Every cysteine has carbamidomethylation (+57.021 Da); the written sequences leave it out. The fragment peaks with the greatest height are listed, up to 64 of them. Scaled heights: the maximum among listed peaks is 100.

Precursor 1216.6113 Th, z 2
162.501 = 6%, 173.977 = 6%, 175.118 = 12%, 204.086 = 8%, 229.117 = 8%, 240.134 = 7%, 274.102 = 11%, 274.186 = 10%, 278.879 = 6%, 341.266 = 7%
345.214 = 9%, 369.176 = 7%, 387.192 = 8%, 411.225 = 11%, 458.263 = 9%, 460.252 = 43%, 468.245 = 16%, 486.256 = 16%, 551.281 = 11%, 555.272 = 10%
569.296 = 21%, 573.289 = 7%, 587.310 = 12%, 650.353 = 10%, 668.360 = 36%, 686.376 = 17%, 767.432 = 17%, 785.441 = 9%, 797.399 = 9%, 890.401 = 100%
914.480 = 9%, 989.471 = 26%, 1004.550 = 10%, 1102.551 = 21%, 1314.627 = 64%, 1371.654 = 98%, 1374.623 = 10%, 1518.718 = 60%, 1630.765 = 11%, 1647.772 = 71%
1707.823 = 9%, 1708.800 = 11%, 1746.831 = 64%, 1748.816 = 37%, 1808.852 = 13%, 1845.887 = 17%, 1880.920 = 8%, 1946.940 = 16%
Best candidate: LGSEVTVVEFGPDIVPAM(+15.99)DGEVR
Confidence in the match: 0.80
Other possibilities: LGSEVTVVEFGPDIVPSMDGEVR (prob. 0.10)
The fragments do not clearly separate these candidates.
Neutral mass: 2431.208 Da
Identified fragments (first sequence):
162.501 = 6% [?], 173.977 = 6% [?], 175.118 = 12% [y(1)], 204.086 = 8% [?], 229.117 = 8% [int(EV)], 240.134 = 7% [b(3)-H2O], 274.102 = 11% [int(GSE)], 274.186 = 10% [y(2)], 278.879 = 6% [?], 341.266 = 7% [?]
345.214 = 9% [?], 369.176 = 7% [b(4)-H2O], 387.192 = 8% [b(4)], 411.225 = 11% [?], 458.263 = 9% [a(5)], 460.252 = 43% [y(4)], 468.245 = 16% [b(5)-H2O], 486.256 = 16% [b(5)], 551.281 = 11% [?], 555.272 = 10% [?]
569.296 = 21% [b(6)-H2O], 573.289 = 7% [?], 587.310 = 12% [b(6)], 650.353 = 10% [?], 668.360 = 36% [b(7)-H2O], 686.376 = 17% [b(7)], 767.432 = 17% [b(8)-H2O], 785.441 = 9% [b(8)], 797.399 = 9% [?], 890.401 = 100% [y(8)]
914.480 = 9% [b(9)], 989.471 = 26% [y(9)], 1004.550 = 10% [?], 1102.551 = 21% [y(10)], 1314.627 = 64% [y(12)], 1371.654 = 98% [y(13)], 1374.623 = 10% [?], 1518.718 = 60% [y(14)], 1630.765 = 11% [y(15)-NH3], 1647.772 = 71% [y(15)]
1707.823 = 9% [?], 1708.800 = 11% [?], 1746.831 = 64% [y(16)], 1748.816 = 37% [?], 1808.852 = 13% [?], 1845.887 = 17% [y(17)], 1880.920 = 8% [?], 1946.940 = 16% [y(18)]

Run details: Sampled organism(s): Nicotiana benthamiana. Cleaved with trypsin. Instrument: Q Exactive (fragmentation by HCD).